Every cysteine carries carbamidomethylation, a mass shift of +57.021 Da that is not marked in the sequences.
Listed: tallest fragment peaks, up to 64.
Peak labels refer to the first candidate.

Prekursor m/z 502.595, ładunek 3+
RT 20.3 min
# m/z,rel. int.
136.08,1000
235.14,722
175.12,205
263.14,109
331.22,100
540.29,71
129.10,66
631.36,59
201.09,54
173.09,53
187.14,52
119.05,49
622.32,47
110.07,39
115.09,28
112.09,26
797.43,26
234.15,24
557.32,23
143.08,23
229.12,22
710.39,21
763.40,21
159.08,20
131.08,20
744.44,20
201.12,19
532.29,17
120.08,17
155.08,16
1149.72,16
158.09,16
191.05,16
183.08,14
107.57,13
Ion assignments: 175.12 y1, 331.22 y2, 557.32 y4, 622.32 y12(2+), 263.14 b2, 158.09 y1-NH3, 540.29 y4-NH3, 710.39 y6-NH3, 797.43 y7-NH3, 235.14 a2, 115.09 internal AA-CO, 131.08 internal AS-CO, 143.08 internal AA, 159.08 internal AS, 173.09 internal EA-CO, 183.08 internal EA-H2O, 201.09 internal EA, 201.12 internal VE-CO, 229.12 internal VE, 112.09 immonium R-NH3, 136.08 immonium Y
Call: YVEAASASGLPERR
Match probability: 0.90
Other possibilities: none found
Modifications: none; Molecular formula: C64H104N20O22; Intensity explained: 86%; Cleavages seen: 4 of 13; Observed mass: 1504.763 Da

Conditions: Organism(s): Microbacterium sp. Recorded for this sample: strain: HG3. Protease used: trypsin. Spectrometer: Q Exactive HF.